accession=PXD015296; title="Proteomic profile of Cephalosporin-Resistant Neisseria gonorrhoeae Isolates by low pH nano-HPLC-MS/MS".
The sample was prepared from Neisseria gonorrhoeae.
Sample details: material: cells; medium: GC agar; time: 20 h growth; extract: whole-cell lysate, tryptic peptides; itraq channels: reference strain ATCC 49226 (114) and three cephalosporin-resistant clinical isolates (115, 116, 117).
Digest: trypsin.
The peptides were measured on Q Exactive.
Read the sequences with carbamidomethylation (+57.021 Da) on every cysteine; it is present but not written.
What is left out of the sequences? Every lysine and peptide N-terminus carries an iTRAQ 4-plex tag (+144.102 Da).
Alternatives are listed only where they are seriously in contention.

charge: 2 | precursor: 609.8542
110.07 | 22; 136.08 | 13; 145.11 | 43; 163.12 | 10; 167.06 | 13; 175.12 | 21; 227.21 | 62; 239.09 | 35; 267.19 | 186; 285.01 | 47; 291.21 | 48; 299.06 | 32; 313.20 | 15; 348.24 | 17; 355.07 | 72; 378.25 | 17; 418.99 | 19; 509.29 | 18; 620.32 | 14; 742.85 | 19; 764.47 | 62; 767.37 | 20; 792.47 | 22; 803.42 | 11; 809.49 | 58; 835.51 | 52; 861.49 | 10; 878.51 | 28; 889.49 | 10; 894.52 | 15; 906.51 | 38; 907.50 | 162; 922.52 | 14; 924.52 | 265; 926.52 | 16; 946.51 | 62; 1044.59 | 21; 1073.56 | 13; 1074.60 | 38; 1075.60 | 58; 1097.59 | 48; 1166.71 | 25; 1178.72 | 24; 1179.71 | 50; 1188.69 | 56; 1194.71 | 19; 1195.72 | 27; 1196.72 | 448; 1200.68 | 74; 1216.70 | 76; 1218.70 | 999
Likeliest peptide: unidentified
Precursor neutral mass: 1217.694 Da